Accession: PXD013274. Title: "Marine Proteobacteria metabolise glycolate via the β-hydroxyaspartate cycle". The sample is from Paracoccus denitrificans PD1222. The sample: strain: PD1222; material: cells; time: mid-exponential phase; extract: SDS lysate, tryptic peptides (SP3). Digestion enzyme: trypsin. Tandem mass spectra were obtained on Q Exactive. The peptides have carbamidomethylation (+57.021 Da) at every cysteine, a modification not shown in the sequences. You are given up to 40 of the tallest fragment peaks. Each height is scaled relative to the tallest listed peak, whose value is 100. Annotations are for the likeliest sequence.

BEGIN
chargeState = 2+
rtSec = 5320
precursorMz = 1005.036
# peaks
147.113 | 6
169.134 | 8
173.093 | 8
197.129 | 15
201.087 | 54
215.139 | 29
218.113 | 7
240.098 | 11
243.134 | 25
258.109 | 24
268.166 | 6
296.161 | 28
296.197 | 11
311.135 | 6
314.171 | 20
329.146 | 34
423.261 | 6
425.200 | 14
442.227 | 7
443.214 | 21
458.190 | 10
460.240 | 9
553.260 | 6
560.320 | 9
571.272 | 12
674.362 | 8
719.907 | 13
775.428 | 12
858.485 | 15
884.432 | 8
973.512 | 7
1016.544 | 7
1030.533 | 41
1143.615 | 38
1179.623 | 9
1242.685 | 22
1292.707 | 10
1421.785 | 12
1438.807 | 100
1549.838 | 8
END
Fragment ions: 147.11 = y1; 423.26 = y3; 560.32 = y4; 674.36 = y5; 858.49 = y7; 973.51 = y8; 1030.53 = y9; 1143.62 = y10; 1242.69 = y11; 1438.81 = y13; 719.91 = y13^2+; 243.13 = b2; 314.17 = b3; 443.21 = b4; 571.27 = b5; 1421.79 = y13-17; 1549.84 = y14-17; 775.43 = y14-17^2+; 296.16 = b3-18; 425.20 = b4-18; 553.26 = b5-18; 215.14 = a2; 169.13 = int. PV-28; 173.09 = int. AE-28; 197.13 = int. PV; 201.09 = int. AE; 240.10 = int. EQ-18; 258.11 = int. EQ; 296.20 = int. PVV; 311.14 = int. AEQ-18; 329.15 = int. AEQ; 442.23 = int. IAEQ
Candidates: {"EIAEQPVVLGDALNHYIK": "confident"}
Modifications: none
Intensity explained: 90%
Bonds covered: 13 of 17
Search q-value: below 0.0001
Species: Paracoccus denitrificans
Order not shown by the fragments: E1-I2, P6-V7, A12-L13, Y16-I17